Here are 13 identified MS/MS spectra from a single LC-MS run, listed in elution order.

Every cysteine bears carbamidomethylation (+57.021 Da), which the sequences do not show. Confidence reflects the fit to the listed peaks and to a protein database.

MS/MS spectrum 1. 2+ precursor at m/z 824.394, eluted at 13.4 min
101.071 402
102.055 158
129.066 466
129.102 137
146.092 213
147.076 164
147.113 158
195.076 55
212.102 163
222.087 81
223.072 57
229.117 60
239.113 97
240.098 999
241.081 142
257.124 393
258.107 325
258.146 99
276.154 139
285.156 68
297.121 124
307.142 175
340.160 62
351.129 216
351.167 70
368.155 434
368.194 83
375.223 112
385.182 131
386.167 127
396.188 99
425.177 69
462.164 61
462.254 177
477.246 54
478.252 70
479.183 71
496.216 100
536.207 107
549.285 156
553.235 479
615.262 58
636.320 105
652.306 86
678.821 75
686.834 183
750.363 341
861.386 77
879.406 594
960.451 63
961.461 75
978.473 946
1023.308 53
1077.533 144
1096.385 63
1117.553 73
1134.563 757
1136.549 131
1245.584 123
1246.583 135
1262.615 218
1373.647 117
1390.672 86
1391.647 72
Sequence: EQQQGVVENSSSVEK [firm, 99%]
PTMs: none; Calculated monoisotopic mass: 1646.7748 Da; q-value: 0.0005
Peak assignments: 101.071 [immonium Q] | 102.055 [a1] | 129.102 [y1-H2O] | 147.113 [y1] | 229.117 [internal VE] | 240.098 [b2-H2O] | 241.081 [b2-NH3] | 257.124 [internal QQ] | 258.107 [b2] | 258.146 [y2-H2O] | 276.154 [y2] | 285.156 [internal QGV] | 368.155 [b3-H2O] | 375.223 [y3] | 385.182 [internal QQQ] | 386.167 [b3] | 462.254 [y4] | 496.216 [b4-H2O] | 549.285 [y5] | 553.235 [b5-H2O] | 636.320 [y6] | 652.306 [b6-H2O] | 686.834 [y13-H2O++] | 750.363 [y7] | 861.386 [y8-H2O] | 879.406 [y8] | 960.451 [y9-H2O] | 961.461 [y9-NH3] | 978.473 [y9] | 1077.533 [y10] | 1117.553 [y11-NH3] | 1134.563 [y11] | 1245.584 [y12-NH3] | 1246.583 [y12-NH3 isotope] | 1262.615 [y12] | 1373.647 [y13-NH3] | 1390.672 [y13]

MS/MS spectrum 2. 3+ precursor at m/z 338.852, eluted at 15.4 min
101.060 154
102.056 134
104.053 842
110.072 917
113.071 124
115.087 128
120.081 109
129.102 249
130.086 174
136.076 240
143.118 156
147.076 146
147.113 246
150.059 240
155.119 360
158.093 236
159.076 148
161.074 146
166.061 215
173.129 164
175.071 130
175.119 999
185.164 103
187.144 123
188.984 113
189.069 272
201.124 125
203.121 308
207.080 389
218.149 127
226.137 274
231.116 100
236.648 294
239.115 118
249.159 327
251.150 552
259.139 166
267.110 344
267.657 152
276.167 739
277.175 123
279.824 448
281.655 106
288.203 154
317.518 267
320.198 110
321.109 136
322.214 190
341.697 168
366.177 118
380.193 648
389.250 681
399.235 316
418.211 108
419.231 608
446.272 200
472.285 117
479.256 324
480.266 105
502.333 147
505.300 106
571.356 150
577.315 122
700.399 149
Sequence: IHEVM[Oxidation]ITR [firm, 99%]
PTMs: oxidation on M5; Calculated monoisotopic mass: 1013.5328 Da; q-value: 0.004
Peak assignments: 102.056 [immonium E] | 104.053 [immonium M] | 110.072 [immonium H] | 158.093 [y1-NH3] | 175.119 [y1] | 251.150 [b2] | 259.139 [y2-NH3] | 276.167 [y2] | 317.518 [parent-CH4SO+++] | 366.177 [internal HEV] | 380.193 [b3] | 389.250 [y3] | 472.285 [y4-CH4SO] | 571.356 [y5-CH4SO] | 700.399 [y6-CH4SO]

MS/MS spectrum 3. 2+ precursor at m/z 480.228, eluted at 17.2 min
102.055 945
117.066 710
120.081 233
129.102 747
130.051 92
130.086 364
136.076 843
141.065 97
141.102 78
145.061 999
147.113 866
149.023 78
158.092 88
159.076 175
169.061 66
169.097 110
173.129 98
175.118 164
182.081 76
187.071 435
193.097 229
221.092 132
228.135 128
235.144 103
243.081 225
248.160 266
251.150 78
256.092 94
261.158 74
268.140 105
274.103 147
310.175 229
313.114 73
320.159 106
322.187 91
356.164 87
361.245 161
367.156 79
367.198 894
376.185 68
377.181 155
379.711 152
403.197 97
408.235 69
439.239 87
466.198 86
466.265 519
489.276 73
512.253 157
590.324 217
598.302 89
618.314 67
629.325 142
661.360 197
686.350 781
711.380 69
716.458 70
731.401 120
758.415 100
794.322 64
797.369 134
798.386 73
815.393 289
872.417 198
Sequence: SGEGYVGYK [firm, 99%]
PTMs: none; Calculated monoisotopic mass: 958.4396 Da; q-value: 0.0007
Peak assignments: 102.055 [immonium E] | 117.066 [a2] | 129.102 [y1-H2O] | 130.086 [y1-NH3] | 136.076 [immonium Y] | 145.061 [b2] | 147.113 [y1] | 159.076 [internal GE-CO] | 169.061 [internal GE-H2O] | 187.071 [internal GE] | 193.097 [internal GY-CO] | 221.092 [internal GY] | 256.092 [b3-H2O] | 274.103 [b3] | 310.175 [y2] | 313.114 [b4-H2O] | 320.159 [internal GYV] | 367.198 [y3] | 377.181 [internal GYVG] | 466.265 [y4] | 629.325 [y5] | 686.350 [y6] | 815.393 [y7] | 872.417 [y8]

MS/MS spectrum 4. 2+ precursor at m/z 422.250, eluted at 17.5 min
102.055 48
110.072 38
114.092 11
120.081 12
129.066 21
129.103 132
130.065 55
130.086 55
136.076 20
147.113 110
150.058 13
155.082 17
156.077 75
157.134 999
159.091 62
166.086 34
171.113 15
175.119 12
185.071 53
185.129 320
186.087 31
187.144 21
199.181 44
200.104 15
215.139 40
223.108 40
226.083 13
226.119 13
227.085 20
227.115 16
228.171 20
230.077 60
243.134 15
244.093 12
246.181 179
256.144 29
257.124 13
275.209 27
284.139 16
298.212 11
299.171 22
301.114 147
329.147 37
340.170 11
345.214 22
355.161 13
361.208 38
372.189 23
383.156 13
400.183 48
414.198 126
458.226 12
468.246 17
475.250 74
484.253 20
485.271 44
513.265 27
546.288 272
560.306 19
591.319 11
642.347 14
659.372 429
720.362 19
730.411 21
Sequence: AIIANDVK [firm, 99%]
PTMs: none; Calculated monoisotopic mass: 842.4862 Da; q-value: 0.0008
Peak assignments: 129.103 [y1-H2O] | 130.086 [y1-NH3] | 147.113 [y1] | 157.134 [a2] | 185.129 [b2] | 186.087 [internal AN] | 228.171 [y2-H2O] | 230.077 [internal ND] | 246.181 [y2] | 298.212 [b3] | 299.171 [internal IAN] | 301.114 [internal AND] | 329.147 [internal NDV] | 361.208 [y3] | 400.183 [internal ANDV] | 414.198 [internal IAND] | 458.226 [y4-NH3] | 475.250 [y4] | 546.288 [y5] | 642.347 [y6-NH3] | 659.372 [y6]

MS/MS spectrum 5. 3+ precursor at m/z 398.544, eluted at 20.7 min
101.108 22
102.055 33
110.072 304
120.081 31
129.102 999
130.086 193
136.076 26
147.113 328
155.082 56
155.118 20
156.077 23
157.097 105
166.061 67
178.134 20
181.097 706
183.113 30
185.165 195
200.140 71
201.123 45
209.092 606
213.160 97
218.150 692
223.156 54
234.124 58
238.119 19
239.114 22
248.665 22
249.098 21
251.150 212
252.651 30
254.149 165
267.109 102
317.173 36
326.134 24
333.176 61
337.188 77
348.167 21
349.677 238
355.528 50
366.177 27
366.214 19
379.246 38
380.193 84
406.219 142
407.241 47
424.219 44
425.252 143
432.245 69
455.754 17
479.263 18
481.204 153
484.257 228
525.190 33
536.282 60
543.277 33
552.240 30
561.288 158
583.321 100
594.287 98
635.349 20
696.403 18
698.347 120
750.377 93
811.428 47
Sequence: EPGVLHEVDAK [firm, 99%]
PTMs: none; Calculated monoisotopic mass: 1192.6088 Da; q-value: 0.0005
Peak assignments: 101.108 [immonium K] | 102.055 [a1] | 110.072 [immonium H] | 129.102 [y1-H2O] | 130.086 [y1-NH3] | 147.113 [y1] | 155.082 [internal PG] | 157.097 [internal GV] | 185.165 [internal VL-CO] | 200.140 [y2-H2O] | 201.123 [y2-NH3] | 209.092 [b2-H2O] | 213.160 [internal VL] | 218.150 [y2] | 223.156 [internal LH-CO] | 239.114 [internal HE-CO] | 249.098 [internal HE-H2O] | 251.150 [internal LH] | 254.149 [internal PGV] | 267.109 [internal HE] | 317.173 [b6++] | 333.176 [y3] | 348.167 [internal HEV-H2O] | 349.677 [y6++] | 355.528 [y10+++] | 366.177 [internal HEV] | 380.193 [internal LHE] | 406.219 [y7++] | 407.241 [internal GVLH] | 432.245 [y4] | 455.754 [y8++] | 479.263 [internal VLHE] | 481.204 [internal HEVD] | 543.277 [y5-H2O] | 561.288 [y5] | 698.347 [y6] | 811.428 [y7]

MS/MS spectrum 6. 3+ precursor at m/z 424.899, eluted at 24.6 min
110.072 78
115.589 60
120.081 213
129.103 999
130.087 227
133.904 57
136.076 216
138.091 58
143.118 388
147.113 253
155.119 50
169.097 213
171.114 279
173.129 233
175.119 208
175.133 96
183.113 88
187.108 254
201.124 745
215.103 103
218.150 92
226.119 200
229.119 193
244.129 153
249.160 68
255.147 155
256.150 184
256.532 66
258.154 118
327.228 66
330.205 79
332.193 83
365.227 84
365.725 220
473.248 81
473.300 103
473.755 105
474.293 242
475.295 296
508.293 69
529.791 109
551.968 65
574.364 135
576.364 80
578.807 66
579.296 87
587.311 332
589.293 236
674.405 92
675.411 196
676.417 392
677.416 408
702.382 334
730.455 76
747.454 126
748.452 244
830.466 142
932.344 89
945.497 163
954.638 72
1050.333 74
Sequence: VDLDKIEQNAK [firm, 99%]
PTMs: none; Calculated monoisotopic mass: 1271.6721 Da; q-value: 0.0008
Peak assignments: 129.103 [y1-H2O] | 130.087 [y1-NH3] | 147.113 [y1] | 187.108 [a2] | 201.124 [y2-NH3] | 215.103 [b2] | 218.150 [y2] | 332.193 [y3] | 473.248 [y8++] | 529.791 [y9++] | 578.807 [y10-NH3++] | 587.311 [y10++] | 589.293 [y5] | 702.382 [y6] | 830.466 [y7] | 945.497 [y8]

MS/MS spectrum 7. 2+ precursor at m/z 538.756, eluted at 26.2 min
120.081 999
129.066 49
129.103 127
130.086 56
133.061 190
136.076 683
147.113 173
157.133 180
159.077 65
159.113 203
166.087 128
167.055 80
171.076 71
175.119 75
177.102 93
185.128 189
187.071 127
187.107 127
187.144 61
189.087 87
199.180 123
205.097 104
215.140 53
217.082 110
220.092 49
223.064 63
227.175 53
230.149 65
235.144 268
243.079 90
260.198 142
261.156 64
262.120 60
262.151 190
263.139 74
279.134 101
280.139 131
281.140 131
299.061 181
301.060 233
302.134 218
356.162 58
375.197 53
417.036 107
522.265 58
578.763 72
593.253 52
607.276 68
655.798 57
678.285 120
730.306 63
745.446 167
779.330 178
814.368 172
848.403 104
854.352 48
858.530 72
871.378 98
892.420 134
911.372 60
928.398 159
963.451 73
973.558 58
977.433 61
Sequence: VYYEFNNK [firm, 99%]
PTMs: none; Calculated monoisotopic mass: 1075.4975 Da; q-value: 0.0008
Peak assignments: 120.081 [immonium F] | 129.103 [y1-H2O] | 130.086 [y1-NH3] | 136.076 [immonium Y] | 147.113 [y1] | 235.144 [a2] | 261.156 [y2] | 263.139 [b2] | 375.197 [y3] | 522.265 [y4] | 814.368 [y6] | 977.433 [y7]

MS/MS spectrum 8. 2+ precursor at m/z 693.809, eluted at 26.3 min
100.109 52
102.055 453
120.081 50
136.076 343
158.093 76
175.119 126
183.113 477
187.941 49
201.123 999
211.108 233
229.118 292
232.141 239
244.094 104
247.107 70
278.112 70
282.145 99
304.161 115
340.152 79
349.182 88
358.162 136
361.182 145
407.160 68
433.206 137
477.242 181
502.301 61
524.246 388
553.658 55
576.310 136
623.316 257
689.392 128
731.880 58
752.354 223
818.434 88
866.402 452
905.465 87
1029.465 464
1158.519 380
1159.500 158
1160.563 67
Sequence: EVEYNEVYEGR [good, 90%]
PTMs: none; Calculated monoisotopic mass: 1385.6099 Da; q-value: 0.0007
Peak assignments: 102.055 [a1] | 136.076 [immonium Y] | 158.093 [y1-NH3] | 175.119 [y1] | 201.123 [a2] | 211.108 [b2-H2O] | 229.118 [b2] | 232.141 [y2] | 244.094 [internal NE] | 278.112 [internal YN] | 340.152 [b3-H2O] | 358.162 [b3] | 361.182 [y3] | 407.160 [internal EYN] | 524.246 [y4] | 623.316 [y5] | 752.354 [y6] | 866.402 [y7] | 1029.465 [y8] | 1158.519 [y9]

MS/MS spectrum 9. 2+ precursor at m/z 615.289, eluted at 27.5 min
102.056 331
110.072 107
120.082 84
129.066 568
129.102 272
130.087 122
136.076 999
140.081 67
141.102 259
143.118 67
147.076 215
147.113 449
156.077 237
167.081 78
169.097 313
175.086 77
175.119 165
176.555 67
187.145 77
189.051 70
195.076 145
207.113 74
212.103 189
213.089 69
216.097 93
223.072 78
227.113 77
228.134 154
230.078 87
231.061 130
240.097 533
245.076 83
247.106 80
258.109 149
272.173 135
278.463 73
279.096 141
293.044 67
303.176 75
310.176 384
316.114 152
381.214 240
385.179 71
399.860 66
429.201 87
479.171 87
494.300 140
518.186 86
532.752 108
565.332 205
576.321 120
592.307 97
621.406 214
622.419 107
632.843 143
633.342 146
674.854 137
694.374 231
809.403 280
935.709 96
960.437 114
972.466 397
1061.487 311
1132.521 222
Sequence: EQYDEALAYK [firm, 99%]
PTMs: none; Calculated monoisotopic mass: 1228.5612 Da; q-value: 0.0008
Peak assignments: 102.056 [a1] | 129.102 [y1-H2O] | 130.087 [y1-NH3] | 136.076 [immonium Y] | 147.113 [y1] | 240.097 [b2-H2O] | 245.076 [internal DE] | 258.109 [b2] | 279.096 [internal YD] | 310.176 [y2] | 316.114 [internal DEA] | 381.214 [y3] | 429.201 [internal DEAL] | 494.300 [y4] | 518.186 [b4-H2O] | 565.332 [y5] | 694.374 [y6] | 809.403 [y7] | 972.466 [y8]

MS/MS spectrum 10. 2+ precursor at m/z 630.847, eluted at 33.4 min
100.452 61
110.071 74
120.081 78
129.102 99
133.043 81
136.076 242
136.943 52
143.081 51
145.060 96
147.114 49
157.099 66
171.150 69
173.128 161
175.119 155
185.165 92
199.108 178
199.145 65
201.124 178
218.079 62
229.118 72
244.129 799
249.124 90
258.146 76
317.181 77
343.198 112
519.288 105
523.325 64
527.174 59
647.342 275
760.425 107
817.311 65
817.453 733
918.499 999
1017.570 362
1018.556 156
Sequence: SGVVTGIQSSGLR [firm, 99%]
PTMs: none; Calculated monoisotopic mass: 1259.6834 Da; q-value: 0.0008
Peak assignments: 129.102 [internal GV-CO] | 145.060 [b2] | 157.099 [internal GV] | 171.150 [internal VV-CO] | 173.128 [internal VT-CO] | 175.119 [y1] | 199.145 [internal VV] | 201.124 [internal VT] | 244.129 [b3] | 258.146 [internal VTG] | 343.198 [b4] | 519.288 [y5] | 647.342 [y6] | 760.425 [y7] | 817.453 [y8] | 918.499 [y9] | 1017.570 [y10]

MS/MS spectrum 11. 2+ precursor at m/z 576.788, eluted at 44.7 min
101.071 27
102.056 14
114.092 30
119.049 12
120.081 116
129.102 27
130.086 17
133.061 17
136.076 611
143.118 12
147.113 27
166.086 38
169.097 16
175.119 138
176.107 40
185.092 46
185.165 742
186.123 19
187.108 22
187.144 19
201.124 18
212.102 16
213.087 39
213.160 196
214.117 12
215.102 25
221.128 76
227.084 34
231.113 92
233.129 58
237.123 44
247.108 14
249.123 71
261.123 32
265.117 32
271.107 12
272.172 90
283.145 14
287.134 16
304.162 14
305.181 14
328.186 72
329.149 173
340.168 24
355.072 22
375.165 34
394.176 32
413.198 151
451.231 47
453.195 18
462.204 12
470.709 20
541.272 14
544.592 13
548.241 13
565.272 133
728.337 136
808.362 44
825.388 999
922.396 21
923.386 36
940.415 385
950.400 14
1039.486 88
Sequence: IVDPYNFER [firm, 99%]
PTMs: none; Calculated monoisotopic mass: 1151.5611 Da; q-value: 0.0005
Peak assignments: 102.056 [immonium E] | 120.081 [immonium F] | 136.076 [immonium Y] | 175.119 [y1] | 185.092 [internal DP-CO] | 185.165 [a2] | 187.108 [internal VD-CO] | 213.087 [internal DP] | 213.160 [b2] | 215.102 [internal VD] | 233.129 [internal PY-CO] | 261.123 [internal PY] | 287.134 [y2-NH3] | 304.162 [y2] | 328.186 [b3] | 375.165 [internal PYN] | 413.198 [y6++] | 451.231 [y3] | 462.204 [y7-NH3++] | 470.709 [y7++] | 548.241 [y4-NH3] | 565.272 [y4] | 728.337 [y5] | 808.362 [y6-NH3] | 825.388 [y6] | 923.386 [y7-NH3] | 940.415 [y7] | 1039.486 [y8]

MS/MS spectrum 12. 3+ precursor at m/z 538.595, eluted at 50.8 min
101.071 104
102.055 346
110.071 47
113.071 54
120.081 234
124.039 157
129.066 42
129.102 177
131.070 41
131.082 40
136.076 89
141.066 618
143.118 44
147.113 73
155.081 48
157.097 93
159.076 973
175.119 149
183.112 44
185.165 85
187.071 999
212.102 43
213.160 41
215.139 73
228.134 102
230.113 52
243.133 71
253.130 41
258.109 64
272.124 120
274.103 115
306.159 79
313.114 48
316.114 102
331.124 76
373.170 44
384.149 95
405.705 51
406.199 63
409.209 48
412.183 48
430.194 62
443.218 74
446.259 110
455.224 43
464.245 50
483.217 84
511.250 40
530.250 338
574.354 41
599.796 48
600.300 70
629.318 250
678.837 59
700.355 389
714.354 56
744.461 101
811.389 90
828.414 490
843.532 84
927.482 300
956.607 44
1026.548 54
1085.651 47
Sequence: GEAGTGDVVQAVSHMR [firm, 99%]
PTMs: none; Calculated monoisotopic mass: 1612.7628 Da; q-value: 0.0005
Peak assignments: 101.071 [immonium Q] | 102.055 [immonium E] | 110.071 [immonium H] | 129.066 [internal AG] | 159.076 [a2] | 175.119 [y1] | 187.071 [b2] | 228.134 [internal VQ] | 230.113 [a3] | 258.109 [b3] | 272.124 [internal GDV] | 274.103 [internal TGD] | 306.159 [y2] | 331.124 [internal GTGD] | 373.170 [internal TGDV] | 405.705 [y7-H2O++] | 406.199 [y7-NH3++] | 443.218 [y3] | 464.245 [y8++] | 530.250 [y4] | 629.318 [y5] | 678.837 [y13++] | 700.355 [y6] | 714.354 [y14++] | 811.389 [y7-NH3] | 828.414 [y7] | 927.482 [y8] | 1026.548 [y9]
Probable co-eluting peptide: VGEEIEIVGIKPTTK, 3+, precursor 538.31. Ions: 147.113 [y1] | 157.097 [b2] | 446.259 [y4] | 574.354 [y5] | 744.461 [y7] | 843.532 [y8] | 956.607 [y9] | 1085.651 [y10]

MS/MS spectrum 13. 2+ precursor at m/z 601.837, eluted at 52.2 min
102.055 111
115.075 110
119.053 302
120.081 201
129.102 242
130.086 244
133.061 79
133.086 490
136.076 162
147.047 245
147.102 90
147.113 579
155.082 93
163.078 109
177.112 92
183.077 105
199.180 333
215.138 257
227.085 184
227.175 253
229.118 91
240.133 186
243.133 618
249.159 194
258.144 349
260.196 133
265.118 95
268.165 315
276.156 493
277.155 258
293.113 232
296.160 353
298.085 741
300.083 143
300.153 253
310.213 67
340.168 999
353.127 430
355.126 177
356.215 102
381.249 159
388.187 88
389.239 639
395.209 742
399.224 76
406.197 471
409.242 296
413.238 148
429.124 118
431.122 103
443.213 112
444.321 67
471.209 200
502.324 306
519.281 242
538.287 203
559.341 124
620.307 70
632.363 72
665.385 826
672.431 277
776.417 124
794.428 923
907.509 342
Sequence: [Gln->pyro-Glu]-QAILEYIIEK [firm, 99%]
PTMs: cyclisation to pyroglutamate on the N-terminus; Calculated monoisotopic mass: 1201.6594 Da; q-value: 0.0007
Peak assignments: 102.055 [immonium E] | 129.102 [y1-H2O] | 130.086 [y1-NH3] | 136.076 [immonium Y] | 147.113 [y1] | 155.082 [a2] | 183.077 [b2] | 258.144 [y2-H2O] | 268.165 [a3] | 276.156 [y2] | 296.160 [b3] | 356.215 [internal ILE] | 381.249 [a4] | 388.187 [internal LEY-H2O] | 389.239 [y3] | 406.197 [internal LEY] | 409.242 [b4] | 502.324 [y4] | 519.281 [internal ILEY] | 538.287 [b5] | 665.385 [y5] | 776.417 [y6-H2O] | 794.428 [y6] | 907.509 [y7]

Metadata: The protease here was trypsin. Peptides were fragmented with HCD and the spectra were recorded on Q Exactive HF.